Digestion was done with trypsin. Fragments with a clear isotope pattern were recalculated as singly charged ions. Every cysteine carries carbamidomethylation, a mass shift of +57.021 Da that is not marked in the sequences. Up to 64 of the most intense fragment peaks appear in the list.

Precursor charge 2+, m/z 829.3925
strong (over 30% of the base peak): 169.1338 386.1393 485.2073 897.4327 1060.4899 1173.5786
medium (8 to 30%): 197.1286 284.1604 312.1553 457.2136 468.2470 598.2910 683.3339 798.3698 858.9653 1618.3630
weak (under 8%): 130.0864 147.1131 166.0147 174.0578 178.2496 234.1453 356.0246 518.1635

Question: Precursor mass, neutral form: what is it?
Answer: Multiplying (m/z − 1.00728) by 2 gives a neutral mass of 1656.770 Da.

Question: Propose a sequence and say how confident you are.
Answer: (ac)-MDPVIYVDNTYASK (99%)

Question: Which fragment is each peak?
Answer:
| m/z | ion |
|---|---|
| 130.0864 | y1-NH3 |
| 147.1131 | y1 |
| 169.1338 | int PV-CO |
| 174.0578 | b1 |
| 197.1286 | int PV |
| 234.1453 | y2 |
| 312.1553 | int DPV |
| 386.1393 | b3 |
| 457.2136 | a4 |
| 468.2470 | y4 |
| 485.2073 | b4 |
| 598.2910 | b5 |
| 683.3339 | y6 |
| 798.3698 | y7 |
| 897.4327 | y8 |
| 1060.4899 | y9 |
| 1173.5786 | y10 |

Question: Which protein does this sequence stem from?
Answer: Uncharacterized protein LOC113505434 isoform X1 (LOC113505434, A0A7E5WSY4, Trichoplusia ni), residues 1 to 14.

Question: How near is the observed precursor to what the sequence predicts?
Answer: Using the theoretical m/z of 829.3925, one obtains an error of 0.0 ppm.

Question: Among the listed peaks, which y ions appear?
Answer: y1, y2, y4, y6, y7, y8, y9 and y10.

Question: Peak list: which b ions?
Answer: b1, b3, b4 and b5.